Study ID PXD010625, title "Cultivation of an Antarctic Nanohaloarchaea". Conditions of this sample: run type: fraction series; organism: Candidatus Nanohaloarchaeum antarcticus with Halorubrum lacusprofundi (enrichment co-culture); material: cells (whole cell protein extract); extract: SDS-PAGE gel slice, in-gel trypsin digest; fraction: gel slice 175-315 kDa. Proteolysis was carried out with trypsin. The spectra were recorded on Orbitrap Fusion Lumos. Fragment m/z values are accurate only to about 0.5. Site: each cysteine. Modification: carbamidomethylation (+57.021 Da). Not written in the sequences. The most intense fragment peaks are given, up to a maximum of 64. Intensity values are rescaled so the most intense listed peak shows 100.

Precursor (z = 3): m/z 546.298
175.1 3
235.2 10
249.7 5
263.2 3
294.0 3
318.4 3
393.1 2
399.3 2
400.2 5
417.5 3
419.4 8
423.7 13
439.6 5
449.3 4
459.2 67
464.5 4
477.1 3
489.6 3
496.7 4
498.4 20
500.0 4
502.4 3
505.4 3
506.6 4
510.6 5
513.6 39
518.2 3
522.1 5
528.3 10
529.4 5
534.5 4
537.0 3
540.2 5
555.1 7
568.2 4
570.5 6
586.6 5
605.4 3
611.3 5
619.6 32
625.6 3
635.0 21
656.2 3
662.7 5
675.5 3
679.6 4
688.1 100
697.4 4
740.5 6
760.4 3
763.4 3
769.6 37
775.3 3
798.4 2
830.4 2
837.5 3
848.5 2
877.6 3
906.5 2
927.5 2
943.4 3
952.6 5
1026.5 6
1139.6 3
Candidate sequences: {"VYHERPDEIPLLR": "confident, 99%"}
Mods: none
Chemical formula: C74H117N21O21
Calculated monoisotopic mass: 1635.8733 Da
Share of listed intensity explained: 64%
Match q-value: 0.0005
Observed mass: 1635.872 Da
Residues whose order the peaks leave open: P6-D7, P10-L11
Peak identities:
  688.1 y11++
  459.2 y11+++
  513.6 y12+++ or b8++
  769.6 y12++
  619.6 y10++
  498.4 y4
  235.2 a2
  555.1 y9++
  740.5 y6
  1026.5 b8
  400.2 b3
  952.6 y8
  449.3 b7++
  263.2 b2
  837.5 y7-H2O
  1139.6 b9
  175.1 y1
  675.5 b11++